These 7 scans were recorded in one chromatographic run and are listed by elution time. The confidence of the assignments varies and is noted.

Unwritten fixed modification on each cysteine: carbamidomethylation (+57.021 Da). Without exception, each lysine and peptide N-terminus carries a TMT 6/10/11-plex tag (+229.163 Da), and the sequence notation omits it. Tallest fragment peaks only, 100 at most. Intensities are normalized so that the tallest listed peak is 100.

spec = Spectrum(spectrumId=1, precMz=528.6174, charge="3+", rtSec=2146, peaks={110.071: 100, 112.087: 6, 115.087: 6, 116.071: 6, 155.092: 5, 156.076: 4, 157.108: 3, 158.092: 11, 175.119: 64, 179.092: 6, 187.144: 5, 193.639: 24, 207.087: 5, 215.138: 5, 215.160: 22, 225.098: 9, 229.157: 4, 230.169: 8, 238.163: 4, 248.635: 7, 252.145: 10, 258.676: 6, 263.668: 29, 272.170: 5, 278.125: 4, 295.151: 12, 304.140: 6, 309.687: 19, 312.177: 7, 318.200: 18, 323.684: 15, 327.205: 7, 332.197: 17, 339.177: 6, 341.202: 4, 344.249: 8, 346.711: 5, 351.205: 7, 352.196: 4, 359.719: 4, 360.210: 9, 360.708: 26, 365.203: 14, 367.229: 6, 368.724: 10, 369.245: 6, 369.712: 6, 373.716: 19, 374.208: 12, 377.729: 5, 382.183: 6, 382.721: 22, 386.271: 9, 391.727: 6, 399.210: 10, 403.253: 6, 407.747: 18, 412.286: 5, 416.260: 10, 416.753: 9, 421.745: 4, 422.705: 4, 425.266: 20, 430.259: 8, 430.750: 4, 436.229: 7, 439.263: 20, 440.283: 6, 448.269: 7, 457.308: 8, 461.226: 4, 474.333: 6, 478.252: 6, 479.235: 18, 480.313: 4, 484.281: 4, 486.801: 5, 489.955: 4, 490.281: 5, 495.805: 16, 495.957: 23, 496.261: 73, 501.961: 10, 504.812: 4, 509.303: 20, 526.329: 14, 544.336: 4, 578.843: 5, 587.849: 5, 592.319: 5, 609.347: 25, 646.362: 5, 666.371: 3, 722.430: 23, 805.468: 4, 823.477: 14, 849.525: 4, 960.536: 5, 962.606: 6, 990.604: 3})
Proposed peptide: RAS[Phospho]HTLLPSHR [99%]
Modified residues: phosphorylation on S3; Molecular formula: C62[13C]4H112N22[15N]O20P; Explained intensity: 58%; Cleavages seen: 10 of 10; From protein: Apoptotic chromatin condensation inducer in the nucleus (ACIN1, Q9UKV3); Order taken from the database: none
Peak labels:
| m/z | ion |
|---|---|
| 110.071 | imm. H |
| 496.261 | y(4) |
| 175.119 | y(1) |
| 263.668 | b(3)-H3PO4++ |
| 609.347 | y(5) |
| 193.639 | b(1)++ |
| 722.430 | y(6) |
| 495.957 | parent-H3PO4+++ |
| 382.721 | b(5)-H3PO4++ |
| 439.263 | b(6)-H3PO4++ |
| 479.235 | y(4)-NH3 |
| 332.197 | b(4)-H3PO4++ |
| 495.805 | b(7)-H3PO4++ |
| 526.329 | b(3)-H3PO4 |
| 823.477 | y(7) |
| 295.151 | y(2)-NH3 |
| 158.092 | y(1)-NH3 |
| 399.210 | y(3) |
| 225.098 | internal-SH |
| 386.271 | b(1) |
| 457.308 | b(2) |
| 230.169 | cleaved tag |
| 312.177 | y(2) |
| 248.635 | y(4)++ |
| 440.283 | b(2)-NH3 |
| 382.183 | y(3)-NH3 |
| 478.252 | y(4)-H2O |
| 112.087 | imm. R-NH3 |
| 304.140 | b(3)-NH3++ |
| 187.144 | internal-TL-CO |
| 207.087 | internal-SH-H2O |
| 960.536 | y(8) |
| 592.319 | y(5)-NH3 |
| 215.138 | internal-TL |
| 587.849 | b(9)-H3PO4++ |
| 229.157 | b(2)++ |
| 352.196 | internal-HTL |
| 805.468 | y(7)-H2O |
| 422.705 | b(5)-H2O++ |
| 544.336 | b(8)-H3PO4++ |
| 990.604 | b(7)-H3PO4 |
| 157.108 | y(1)-H2O |

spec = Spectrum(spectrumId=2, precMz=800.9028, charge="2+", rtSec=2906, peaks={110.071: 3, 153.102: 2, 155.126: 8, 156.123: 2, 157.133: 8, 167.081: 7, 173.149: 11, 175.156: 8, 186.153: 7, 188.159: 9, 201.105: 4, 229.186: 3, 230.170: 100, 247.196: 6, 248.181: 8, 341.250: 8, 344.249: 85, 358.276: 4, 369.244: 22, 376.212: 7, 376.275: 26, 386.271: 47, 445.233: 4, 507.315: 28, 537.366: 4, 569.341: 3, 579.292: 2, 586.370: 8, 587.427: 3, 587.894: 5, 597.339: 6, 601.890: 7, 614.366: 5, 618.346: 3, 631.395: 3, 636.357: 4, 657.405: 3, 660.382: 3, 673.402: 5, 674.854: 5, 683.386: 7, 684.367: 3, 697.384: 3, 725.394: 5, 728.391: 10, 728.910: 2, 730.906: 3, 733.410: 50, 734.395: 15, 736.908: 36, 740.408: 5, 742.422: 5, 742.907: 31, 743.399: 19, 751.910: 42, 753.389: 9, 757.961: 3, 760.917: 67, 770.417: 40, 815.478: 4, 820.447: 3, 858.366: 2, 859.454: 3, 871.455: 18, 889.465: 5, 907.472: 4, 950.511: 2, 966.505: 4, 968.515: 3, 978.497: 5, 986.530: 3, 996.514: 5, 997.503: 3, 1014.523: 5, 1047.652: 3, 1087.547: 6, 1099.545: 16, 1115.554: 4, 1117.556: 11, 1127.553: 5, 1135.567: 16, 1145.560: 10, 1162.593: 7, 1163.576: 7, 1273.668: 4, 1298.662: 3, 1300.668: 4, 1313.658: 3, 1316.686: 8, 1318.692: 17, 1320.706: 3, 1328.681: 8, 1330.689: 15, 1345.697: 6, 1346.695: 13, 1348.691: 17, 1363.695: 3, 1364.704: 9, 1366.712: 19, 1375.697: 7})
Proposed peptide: RPMSS[Phospho]PEMK [70%]; or RPMS[Phospho]SPEMK [30%]
From protein: Host cell factor 1 (HCFC1, P51610)
Peak labels (best match):
| m/z | ion |
|---|---|
| 230.170 | cleaved tag |
| 733.410 | y(4) |
| 386.271 | b(1) |
| 751.910 | parent-H3PO4++ |
| 770.417 | b(5)-H3PO4 |
| 507.315 | y(2) |
| 376.275 | y(1) |
| 1117.556 | y(8)-H3PO4 |
| 586.370 | a(3) |
| 683.386 | b(4)-H2O |
| 597.339 | b(3)-NH3 |
| 614.366 | b(3) |
| 1127.553 | b(8)-H3PO4 |
| 889.465 | y(6)-H3PO4 |
| 996.514 | b(7)-H3PO4 |
| 636.357 | y(3) |
| 358.276 | a(1) |
| 445.233 | y(6)-H3PO4++ |
| 618.346 | y(3)-H2O |
| 684.367 | b(4)-NH3 |

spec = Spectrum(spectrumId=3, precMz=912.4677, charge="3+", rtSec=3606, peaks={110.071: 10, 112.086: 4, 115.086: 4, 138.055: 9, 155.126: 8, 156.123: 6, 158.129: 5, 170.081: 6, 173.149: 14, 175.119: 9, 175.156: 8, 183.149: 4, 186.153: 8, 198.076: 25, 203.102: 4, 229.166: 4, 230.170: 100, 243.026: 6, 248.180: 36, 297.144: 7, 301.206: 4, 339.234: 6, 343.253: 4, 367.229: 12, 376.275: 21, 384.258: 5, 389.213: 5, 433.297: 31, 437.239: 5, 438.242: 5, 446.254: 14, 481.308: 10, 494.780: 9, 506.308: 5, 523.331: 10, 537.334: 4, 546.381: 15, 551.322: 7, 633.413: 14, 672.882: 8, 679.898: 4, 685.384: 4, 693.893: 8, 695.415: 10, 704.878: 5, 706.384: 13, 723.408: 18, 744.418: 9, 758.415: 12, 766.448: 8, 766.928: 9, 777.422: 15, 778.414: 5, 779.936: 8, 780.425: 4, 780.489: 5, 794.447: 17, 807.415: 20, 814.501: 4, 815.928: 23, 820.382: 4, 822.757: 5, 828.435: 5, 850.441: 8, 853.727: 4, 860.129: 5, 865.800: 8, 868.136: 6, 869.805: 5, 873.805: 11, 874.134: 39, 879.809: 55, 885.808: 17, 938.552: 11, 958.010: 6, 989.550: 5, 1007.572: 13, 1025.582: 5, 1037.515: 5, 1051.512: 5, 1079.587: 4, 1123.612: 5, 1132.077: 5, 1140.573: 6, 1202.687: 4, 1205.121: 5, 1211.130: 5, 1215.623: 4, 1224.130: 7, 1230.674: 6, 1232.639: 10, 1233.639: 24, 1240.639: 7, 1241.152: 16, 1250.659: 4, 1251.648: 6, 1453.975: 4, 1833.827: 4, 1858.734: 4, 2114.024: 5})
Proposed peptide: HRAEAPPLEREDS[Phospho]GTFSLGK [98%]
Modified residues: phosphorylation on S13; Molecular formula: C110[13C]8H190N31[15N]2O39P; Explained intensity: 52%; Cleavages seen: 17 of 19; From protein: Interferon-inducible double-stranded RNA-dependent protein kinase activator A (PRKRA, O75569); Order taken from the database: A3-E4, G14-T15
Peak labels:
| m/z | ion |
|---|---|
| 230.170 | cleaved tag |
| 879.809 | parent-H3PO4+++ |
| 433.297 | y(2) |
| 815.928 | b(12)++ |
| 376.275 | y(1) |
| 807.415 | b(12)-NH3++ |
| 723.408 | b(4) |
| 794.447 | b(5) |
| 777.422 | b(5)-NH3 |
| 546.381 | y(3) |
| 633.413 | y(4) |
| 446.254 | b(6)++ |
| 706.384 | b(4)-NH3 |
| 1007.572 | y(8)-H3PO4 |
| 367.229 | b(1) |
| 758.415 | b(11)++ |
| 938.552 | y(7) |
| 110.071 | imm. H |
| 695.415 | a(4) |
| 523.331 | b(2) |
| 494.780 | b(7)++ |
| 766.448 | a(5) |
| 850.441 | b(13)-H3PO4++ |
| 693.893 | b(10)++ |
| 551.322 | b(8)++ |
| 1230.674 | b(9) |
| 958.010 | y(16)-H3PO4++ |
| 1251.648 | y(10)-H3PO4 |
| 339.234 | a(1) |
| 780.489 | y(5) |
| 506.308 | b(2)-NH3 |
| 389.213 | b(5)-NH3++ |
| 437.239 | internal-PPLE |
| 685.384 | b(10)-NH3++ |
| 1202.687 | a(9) |
| 112.086 | imm. R-NH3 |

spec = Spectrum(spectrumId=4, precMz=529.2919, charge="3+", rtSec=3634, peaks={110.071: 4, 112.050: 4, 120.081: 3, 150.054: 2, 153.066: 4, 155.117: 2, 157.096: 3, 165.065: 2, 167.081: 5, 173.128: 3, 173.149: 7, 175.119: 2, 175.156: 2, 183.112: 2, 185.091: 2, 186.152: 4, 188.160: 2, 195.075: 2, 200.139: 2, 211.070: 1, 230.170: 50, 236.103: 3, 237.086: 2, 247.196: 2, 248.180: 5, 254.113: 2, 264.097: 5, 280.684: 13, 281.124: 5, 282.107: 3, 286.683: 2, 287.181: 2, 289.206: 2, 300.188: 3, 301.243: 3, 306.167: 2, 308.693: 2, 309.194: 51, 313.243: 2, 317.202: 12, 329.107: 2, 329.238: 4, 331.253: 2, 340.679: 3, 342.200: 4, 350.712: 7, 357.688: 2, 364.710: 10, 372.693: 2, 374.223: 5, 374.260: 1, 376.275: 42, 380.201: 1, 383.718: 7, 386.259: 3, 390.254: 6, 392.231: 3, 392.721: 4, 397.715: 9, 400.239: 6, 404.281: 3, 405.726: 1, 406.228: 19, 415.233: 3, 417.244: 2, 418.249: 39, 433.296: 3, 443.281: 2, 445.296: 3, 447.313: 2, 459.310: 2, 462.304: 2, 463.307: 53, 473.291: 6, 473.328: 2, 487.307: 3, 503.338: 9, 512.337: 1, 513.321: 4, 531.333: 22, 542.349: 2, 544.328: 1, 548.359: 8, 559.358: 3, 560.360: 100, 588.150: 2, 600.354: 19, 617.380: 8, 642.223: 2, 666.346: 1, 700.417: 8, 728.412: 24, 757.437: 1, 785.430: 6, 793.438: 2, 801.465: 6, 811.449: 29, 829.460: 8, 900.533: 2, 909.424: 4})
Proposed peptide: STLS[Phospho]QTVPSK [99%]
Modified residues: phosphorylation on S4; Molecular formula: C60[13C]8H119N14[15N]2O24P; Explained intensity: 56%; Cleavages seen: 6 of 9; From protein: Anillin (ANLN, Q9NQW6); Order taken from the database: S4-V7
Peak labels:
| m/z | ion |
|---|---|
| 560.360 | y(3) |
| 463.307 | y(2) |
| 230.170 | cleaved tag |
| 376.275 | y(1) |
| 418.249 | b(2) |
| 728.412 | b(5)-H3PO4 |
| 531.333 | b(3) |
| 600.354 | b(4)-H3PO4 |
| 280.684 | y(3)++ |
| 317.202 | b(1) |
| 503.338 | a(3) |
| 829.460 | b(6)-H3PO4 |
| 390.254 | a(2) |
| 400.239 | b(2)-H2O |
| 167.081 | internal-PS-H2O |
| 909.424 | b(6)-H2O |
| 513.321 | b(3)-H2O |
| 445.296 | y(2)-H2O |
| 157.096 | internal-PS-CO |
| 185.091 | internal-PS |
| 289.206 | a(1) |
| 542.349 | y(3)-H2O |
| 793.438 | parent++ |

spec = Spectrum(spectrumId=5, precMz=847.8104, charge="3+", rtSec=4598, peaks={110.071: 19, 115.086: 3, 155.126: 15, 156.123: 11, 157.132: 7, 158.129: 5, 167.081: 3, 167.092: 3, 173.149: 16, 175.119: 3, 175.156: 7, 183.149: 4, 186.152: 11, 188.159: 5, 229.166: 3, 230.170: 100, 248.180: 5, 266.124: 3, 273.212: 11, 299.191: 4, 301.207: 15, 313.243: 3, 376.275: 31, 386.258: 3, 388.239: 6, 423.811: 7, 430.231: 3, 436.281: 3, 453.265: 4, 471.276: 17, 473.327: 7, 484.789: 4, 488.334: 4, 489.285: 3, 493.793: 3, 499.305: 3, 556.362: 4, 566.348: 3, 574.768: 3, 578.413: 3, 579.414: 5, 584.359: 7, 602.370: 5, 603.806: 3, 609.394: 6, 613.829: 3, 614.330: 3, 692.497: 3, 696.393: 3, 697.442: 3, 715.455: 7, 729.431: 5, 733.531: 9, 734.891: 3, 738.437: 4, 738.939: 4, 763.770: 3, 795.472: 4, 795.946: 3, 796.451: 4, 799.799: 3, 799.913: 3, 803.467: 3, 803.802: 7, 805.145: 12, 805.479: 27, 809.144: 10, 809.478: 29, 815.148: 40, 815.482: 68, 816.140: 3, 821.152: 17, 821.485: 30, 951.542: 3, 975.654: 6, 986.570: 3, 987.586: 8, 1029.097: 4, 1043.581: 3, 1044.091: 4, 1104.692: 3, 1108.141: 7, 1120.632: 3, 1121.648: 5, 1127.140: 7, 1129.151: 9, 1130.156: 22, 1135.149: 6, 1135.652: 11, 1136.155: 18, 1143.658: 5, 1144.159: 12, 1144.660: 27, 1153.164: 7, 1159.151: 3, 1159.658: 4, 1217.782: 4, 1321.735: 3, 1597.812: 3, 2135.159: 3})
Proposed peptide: AST[Phospho]LLRDEELEEIKK [98%]
Modified residues: phosphorylation on T3; Molecular formula: C100[13C]12H193N23[15N]3O37P; Explained intensity: 42%; Cleavages seen: 10 of 14; From protein: Calcineurin B homologous protein 1 (CHP1, Q99653); Order taken from the database: T3-R6
Peak labels:
| m/z | ion |
|---|---|
| 230.170 | cleaved tag |
| 815.482 | parent-H3PO4+++ M+1 |
| 815.148 | parent-H3PO4+++ |
| 376.275 | y(1) |
| 471.276 | b(3)-H3PO4 |
| 301.207 | b(1) |
| 273.212 | a(1) |
| 733.531 | y(2) |
| 584.359 | b(4)-H3PO4 |
| 423.811 | y(3)++ |
| 388.239 | b(2) |
| 975.654 | y(4) |
| 609.394 | y(6)++ |
| 729.431 | y(8)-H2O++ |
| 488.334 | y(4)++ |
| 738.939 | y(8)++ M+1 |
| 1217.782 | y(6) |
| 738.437 | y(8)++ |
| 796.451 | y(9)++ M+1 |
| 484.789 | b(7)-H3PO4++ |
| 1104.692 | y(5) |
| 614.330 | b(9)-H3PO4++ M+1 |
| 613.829 | b(9)-H3PO4++ |
| 795.946 | y(9)++ |
| 734.891 | b(11)-H3PO4++ |
| 697.442 | b(5)-H3PO4 |
| 1597.812 | b(12)-H3PO4 |

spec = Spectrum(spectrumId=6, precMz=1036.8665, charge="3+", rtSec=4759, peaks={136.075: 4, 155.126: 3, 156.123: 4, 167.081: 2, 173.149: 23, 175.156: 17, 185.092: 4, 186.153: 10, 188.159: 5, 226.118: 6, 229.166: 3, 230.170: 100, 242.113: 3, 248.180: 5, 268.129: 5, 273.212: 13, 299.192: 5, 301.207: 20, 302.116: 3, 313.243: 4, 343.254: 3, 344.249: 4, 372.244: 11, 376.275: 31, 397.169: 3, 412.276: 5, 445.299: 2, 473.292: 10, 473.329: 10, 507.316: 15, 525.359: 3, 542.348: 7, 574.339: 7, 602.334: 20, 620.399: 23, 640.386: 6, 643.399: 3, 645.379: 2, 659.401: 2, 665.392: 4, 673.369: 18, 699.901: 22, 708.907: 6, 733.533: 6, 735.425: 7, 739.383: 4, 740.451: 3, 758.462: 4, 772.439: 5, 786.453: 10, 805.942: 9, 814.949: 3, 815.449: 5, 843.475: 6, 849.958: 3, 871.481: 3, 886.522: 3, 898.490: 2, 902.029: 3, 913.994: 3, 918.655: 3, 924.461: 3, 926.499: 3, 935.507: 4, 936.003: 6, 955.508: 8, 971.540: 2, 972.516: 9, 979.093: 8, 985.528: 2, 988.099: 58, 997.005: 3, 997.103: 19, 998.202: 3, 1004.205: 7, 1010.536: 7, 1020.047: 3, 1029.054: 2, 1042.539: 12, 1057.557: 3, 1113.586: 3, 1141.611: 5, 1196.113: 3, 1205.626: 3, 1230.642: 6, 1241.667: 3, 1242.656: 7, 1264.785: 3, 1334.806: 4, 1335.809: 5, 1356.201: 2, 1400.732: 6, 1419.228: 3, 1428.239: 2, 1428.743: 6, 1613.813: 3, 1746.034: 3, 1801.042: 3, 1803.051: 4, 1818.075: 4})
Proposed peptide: AATEALGEKS[Phospho]PDSATVSGYDIMK [98%]
Modified residues: phosphorylation on S10; Molecular formula: C123[13C]12H222N28[15N]3O47PS; Explained intensity: 53%; Cleavages seen: 19 of 22; From protein: Myosin phosphatase Rho-interacting protein (MPRIP, Q6WCQ1); Order taken from the database: S10-D12, S13-A14
Peak labels:
| m/z | ion |
|---|---|
| 230.170 | cleaved tag |
| 376.275 | y(1) |
| 620.399 | y(3) |
| 699.901 | b(10)-H3PO4++ |
| 602.334 | b(4) |
| 301.207 | b(1) |
| 673.369 | b(5) |
| 507.316 | y(2) |
| 273.212 | a(1) |
| 1042.539 | y(7) |
| 372.244 | b(2) |
| 473.292 | b(3) |
| 786.453 | b(6) |
| 805.942 | b(12)-H3PO4++ |
| 972.516 | b(8) |
| 955.508 | y(6) |
| 1004.205 | parent-H3PO4+++ |
| 574.339 | a(4) |
| 1242.656 | y(9) |
| 735.425 | y(4) |
| 1400.732 | y(11) |
| 936.003 | b(15)-H3PO4++ M+1 |
| 843.475 | b(7) |
| 1141.611 | y(8) |
| 344.249 | a(2) |
| 935.507 | b(15)-H3PO4++ |
| 665.392 | b(9)++ |
| 758.462 | a(6) |
| 136.075 | imm. Y |
| 1196.113 | b(20)-H3PO4++ |
| 1020.047 | y(15)-H3PO4++ |
| 898.490 | y(5) |
| 445.299 | a(3) |
| 645.379 | a(5) |

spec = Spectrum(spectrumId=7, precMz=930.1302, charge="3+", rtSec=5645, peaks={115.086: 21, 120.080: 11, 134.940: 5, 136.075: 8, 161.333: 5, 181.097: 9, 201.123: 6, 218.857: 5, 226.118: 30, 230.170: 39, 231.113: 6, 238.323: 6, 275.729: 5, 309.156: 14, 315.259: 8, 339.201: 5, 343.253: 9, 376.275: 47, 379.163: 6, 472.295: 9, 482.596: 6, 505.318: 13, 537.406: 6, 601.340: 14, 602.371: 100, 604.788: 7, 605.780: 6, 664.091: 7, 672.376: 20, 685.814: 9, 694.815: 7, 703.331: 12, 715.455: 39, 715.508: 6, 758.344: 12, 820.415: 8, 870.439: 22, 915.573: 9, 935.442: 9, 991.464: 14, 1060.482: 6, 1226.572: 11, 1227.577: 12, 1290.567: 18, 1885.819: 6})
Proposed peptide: IEEAM[Oxidation]DGSET[Phospho]PQLFTVLPEK [75%]; or IEEAM[Oxidation]DGS[Phospho]ETPQLFTVLPEK [25%]
From protein: Splicing factor 3B subunit 2 (SF3B2, Q13435)
Peak labels (best match):
| m/z | ion |
|---|---|
| 602.371 | y(3) |
| 376.275 | y(1) |
| 230.170 | cleaved tag |
| 715.455 | y(4) |
| 226.118 | internal-PQ |
| 870.439 | b(6)-CH4SO |
| 672.376 | b(4) |
| 1290.567 | b(10)-H3PO4 |
| 991.464 | b(7) |
| 601.340 | b(3) |
| 505.318 | y(2) |
| 120.080 | imm. F |
| 915.573 | y(6) |
| 472.295 | b(2) |
| 343.253 | b(1) |
| 315.259 | a(1) |
| 1060.482 | b(8)-H2O |
| 201.123 | internal-TV |
| 339.201 | internal-PQL |

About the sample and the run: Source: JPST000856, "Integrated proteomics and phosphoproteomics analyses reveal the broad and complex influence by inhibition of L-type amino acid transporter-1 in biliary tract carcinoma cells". The sample material stems from Homo sapiens. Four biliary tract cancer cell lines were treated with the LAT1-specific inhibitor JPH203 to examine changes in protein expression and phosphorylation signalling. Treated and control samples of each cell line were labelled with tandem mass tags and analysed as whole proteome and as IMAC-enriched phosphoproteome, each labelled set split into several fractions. Sample details: strain: HuCCT1; material: biliary tract cancer cells; extract: IMAC phosphopeptide enrichment. The proteins had been digested by trypsin. The data come from Q Exactive.